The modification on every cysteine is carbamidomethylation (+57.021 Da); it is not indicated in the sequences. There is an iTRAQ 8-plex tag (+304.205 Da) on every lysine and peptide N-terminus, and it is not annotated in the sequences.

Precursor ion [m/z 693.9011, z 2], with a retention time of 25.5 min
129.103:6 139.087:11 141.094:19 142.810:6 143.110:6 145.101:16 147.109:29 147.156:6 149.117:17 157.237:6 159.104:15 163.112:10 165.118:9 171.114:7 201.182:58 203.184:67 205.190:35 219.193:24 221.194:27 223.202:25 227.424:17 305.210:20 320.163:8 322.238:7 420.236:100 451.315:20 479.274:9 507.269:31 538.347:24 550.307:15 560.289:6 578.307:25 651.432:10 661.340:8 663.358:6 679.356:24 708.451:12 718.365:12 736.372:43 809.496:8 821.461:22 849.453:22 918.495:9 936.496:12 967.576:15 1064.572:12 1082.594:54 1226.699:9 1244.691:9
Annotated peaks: 451.32 [y1 +K], 538.35 [y2 +S], 651.43 [y3 +L], 708.45 [y4 +G], 809.50 [y5 +T], 967.58 [y7 +SA], 420.24 [b1 +D], 507.27 [b2 +S], 578.31 [b3 +A], 679.36 [b4 +T], 736.37 [b5 +G], 849.45 [b6 +L], 936.50 [b7 +S], 560.29 [b3-H2O], 661.34 [b4-H2O], 718.37 [b5-H2O], 479.27 [a2], 550.31 [a3], 821.46 [a6], 305.21 [tag ion]
Leading candidate: DSATGLSK, confident, 99%
Formula: C45[13C]14H103N15[15N]2O20
Theoretical neutral mass: 1385.7976 Da
Intensity explained: 45%
Measured neutral mass: 1385.788 Da
Order not fixed by the main ion series: none

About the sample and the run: Biological source: Capra hircus. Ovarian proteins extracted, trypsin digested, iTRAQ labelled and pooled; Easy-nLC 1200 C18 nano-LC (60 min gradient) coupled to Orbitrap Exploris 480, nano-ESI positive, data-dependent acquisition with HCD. Conditions of this sample: strain: Anhui white goat; material: ovary; itraq mix: prepubertal and pubertal ovaries. Proteolysis was carried out with trypsin.